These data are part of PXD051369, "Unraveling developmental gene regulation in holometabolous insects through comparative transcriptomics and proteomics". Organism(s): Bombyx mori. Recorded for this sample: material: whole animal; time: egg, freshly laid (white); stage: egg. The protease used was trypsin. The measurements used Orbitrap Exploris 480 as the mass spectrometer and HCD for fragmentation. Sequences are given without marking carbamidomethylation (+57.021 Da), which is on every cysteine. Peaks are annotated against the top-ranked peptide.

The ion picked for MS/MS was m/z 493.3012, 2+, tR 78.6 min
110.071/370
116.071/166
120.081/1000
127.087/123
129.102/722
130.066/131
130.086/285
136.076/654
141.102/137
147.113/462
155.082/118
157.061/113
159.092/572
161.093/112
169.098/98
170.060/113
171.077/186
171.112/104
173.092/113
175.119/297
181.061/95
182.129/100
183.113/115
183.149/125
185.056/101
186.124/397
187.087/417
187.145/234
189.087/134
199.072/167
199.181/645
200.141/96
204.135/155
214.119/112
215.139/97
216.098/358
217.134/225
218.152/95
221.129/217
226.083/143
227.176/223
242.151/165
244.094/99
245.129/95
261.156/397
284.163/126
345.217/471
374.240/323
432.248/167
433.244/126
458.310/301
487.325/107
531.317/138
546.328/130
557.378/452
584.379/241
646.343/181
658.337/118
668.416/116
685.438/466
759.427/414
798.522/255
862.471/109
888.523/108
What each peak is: y1 +K 147.113 | y3 +PT 345.217 | y4 +S 432.248 | y5 +V 531.317 | y6 +D 646.343 | y7 +L 759.427 | b2 +LL 227.176 | y1-H2O 129.102 | y1-NH3 130.086 | a2 199.181
Leading candidate: LLLDVSPTK
ID confidence: 0.99
Other candidates: none found
PTMs: none
Formula: C45H80N10O14
Mass error: +2.3 ppm
Intensity explained: 24%
Cleavages seen: 6 of 8
Further peaks fit a co-eluting peptide: STLQVIGLR (2+), giving y1 175.119 | b2 189.087 | y4 458.310 | y5 557.378 | y6 685.438 | y7 798.522